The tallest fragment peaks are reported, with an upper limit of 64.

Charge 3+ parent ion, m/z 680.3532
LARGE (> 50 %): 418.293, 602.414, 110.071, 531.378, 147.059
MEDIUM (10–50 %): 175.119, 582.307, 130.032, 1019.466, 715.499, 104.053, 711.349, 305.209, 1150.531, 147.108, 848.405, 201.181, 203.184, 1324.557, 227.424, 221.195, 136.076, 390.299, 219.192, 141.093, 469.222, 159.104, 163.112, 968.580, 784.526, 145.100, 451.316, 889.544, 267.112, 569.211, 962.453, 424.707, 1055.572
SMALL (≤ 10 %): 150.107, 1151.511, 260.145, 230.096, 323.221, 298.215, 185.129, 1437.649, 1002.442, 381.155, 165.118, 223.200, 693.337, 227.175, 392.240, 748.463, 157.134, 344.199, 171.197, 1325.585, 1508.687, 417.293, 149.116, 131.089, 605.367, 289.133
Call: [iTRAQ8plex]-ILALC[Propionamide]MGNHELYMR
Probability correct: 90%
Mods: an iTRAQ 8-plex tag on the N-terminus and propionamide on C5; Chemical formula: C82[13C]7H147N24[15N]O23S3; Theoretical neutral mass: 2038.0469 Da; Precursor error: -4.5 ppm; Neutral mass: 2038.038 Da; Order not shown by the fragments: Y12-M13
Labelled peaks:
- imm M, 104.05
- imm H, 110.07
- imm Y, 136.08
- internal-LA-CO, 157.13
- y1, 175.12
- internal-LA, 185.13
- y2-NH3, 289.13
- a1, 390.30
- b1, 418.29
- y6 2+, 424.71
- y3, 469.22
- b2, 531.38
- y4, 582.31
- b3, 602.41
- y5-H2O, 693.34
- y5, 711.35
- b4, 715.50
- y6, 848.41
- b5, 889.54
- y7, 962.45
- y8-NH3, 1002.44
- y8, 1019.47
- y10, 1324.56
- y11, 1437.65
- y12, 1508.69

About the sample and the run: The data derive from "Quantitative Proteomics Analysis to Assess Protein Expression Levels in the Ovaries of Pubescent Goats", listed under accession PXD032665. The sample was taken from Capra hircus. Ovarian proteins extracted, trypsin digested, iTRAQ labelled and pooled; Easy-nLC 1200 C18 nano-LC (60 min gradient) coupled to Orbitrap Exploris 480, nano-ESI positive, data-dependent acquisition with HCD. Sample conditions: strain: Anhui white goat; material: ovary; itraq mix: prepubertal and pubertal ovaries. Digestion was done with trypsin.